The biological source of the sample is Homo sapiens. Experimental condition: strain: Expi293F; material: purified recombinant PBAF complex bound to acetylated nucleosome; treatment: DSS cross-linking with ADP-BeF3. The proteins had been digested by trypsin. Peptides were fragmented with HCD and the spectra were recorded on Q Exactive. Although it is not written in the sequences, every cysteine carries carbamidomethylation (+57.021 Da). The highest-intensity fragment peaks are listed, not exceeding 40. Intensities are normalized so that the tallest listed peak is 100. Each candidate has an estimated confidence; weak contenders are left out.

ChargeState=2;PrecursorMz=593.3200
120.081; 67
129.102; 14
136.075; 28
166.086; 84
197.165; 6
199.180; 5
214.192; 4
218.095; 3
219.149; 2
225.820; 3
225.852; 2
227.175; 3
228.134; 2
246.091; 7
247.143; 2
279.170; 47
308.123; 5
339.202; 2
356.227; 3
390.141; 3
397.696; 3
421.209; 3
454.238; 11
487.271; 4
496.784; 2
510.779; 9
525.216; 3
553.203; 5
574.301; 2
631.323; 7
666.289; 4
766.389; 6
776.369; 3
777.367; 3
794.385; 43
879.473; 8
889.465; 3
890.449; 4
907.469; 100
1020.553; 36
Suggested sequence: KINMSGYILF - 99%
Formula: C56H88N12O14S
Share of listed intensity explained: 92%
Bond coverage: 7 of 9
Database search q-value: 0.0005
Protein match: Protein polybromo-1 (PBRM1, Q86U86)
Precursor neutral mass: 1184.625 Da
Termini: one end was not made by the enzyme
Residues the ladder does not order: K1-N3
Peak identities:
120.081 imm(F)
136.075 imm(Y)
166.086 y1
199.180 int(IL-CO)
214.192 a2
218.095 int(NM-CO)
227.175 int(IL)
228.134 int(IN)
246.091 int(NM)
279.170 y2
308.123 int(SGY)
339.202 b3-NH3
356.227 b3
390.141 int(NMSG)
397.696 b7++
421.209 int(SGYI)
454.238 b8++
487.271 b4
510.779 b9++
574.301 b5
631.323 b6
766.389 a7
776.369 b7-H2O
794.385 b7
879.473 a8
889.465 b8-H2O
890.449 b8-NH3
907.469 b8
1020.553 b9